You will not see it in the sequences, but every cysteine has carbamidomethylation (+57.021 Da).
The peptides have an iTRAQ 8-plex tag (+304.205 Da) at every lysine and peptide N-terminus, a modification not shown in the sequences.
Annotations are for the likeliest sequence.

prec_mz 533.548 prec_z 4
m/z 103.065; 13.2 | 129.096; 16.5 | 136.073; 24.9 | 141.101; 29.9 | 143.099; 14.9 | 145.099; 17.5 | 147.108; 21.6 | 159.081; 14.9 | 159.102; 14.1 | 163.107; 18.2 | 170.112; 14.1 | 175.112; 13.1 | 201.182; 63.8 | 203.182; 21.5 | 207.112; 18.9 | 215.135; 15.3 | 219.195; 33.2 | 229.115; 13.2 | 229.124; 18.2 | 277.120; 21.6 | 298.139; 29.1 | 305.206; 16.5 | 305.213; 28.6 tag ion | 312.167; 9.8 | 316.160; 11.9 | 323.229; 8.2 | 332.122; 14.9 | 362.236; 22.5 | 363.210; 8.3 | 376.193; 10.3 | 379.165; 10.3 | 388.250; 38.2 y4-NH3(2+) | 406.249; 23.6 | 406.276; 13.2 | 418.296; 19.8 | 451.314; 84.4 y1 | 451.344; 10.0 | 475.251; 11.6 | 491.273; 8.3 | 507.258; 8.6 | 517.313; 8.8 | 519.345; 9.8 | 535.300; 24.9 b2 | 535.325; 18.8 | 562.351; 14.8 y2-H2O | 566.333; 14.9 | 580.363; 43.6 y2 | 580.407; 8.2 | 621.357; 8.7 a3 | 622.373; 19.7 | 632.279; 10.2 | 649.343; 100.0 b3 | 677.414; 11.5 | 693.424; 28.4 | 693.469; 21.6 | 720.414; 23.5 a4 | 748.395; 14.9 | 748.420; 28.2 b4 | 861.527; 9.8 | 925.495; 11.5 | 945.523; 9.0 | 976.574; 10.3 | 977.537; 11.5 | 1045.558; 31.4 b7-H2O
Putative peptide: TENVLDSFEVLEK
Conf.: fairly confident, 90%
Formula: C81[13C]14H155N21[15N]2O31; Backbone bonds with an ion: 5 of 12; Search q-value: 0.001; Residues whose order the peaks leave open: T1-E2, L5-L11

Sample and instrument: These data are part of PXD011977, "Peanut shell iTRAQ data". Taxonomy: Arachis hypogaea. Sample details: run type: fraction series; material: shell; extract: high-pH reversed-phase peptide fraction; itraq channels: mixed treatment conditions. Protein digestion was performed with trypsin. Source instrument: TripleTOF 5600.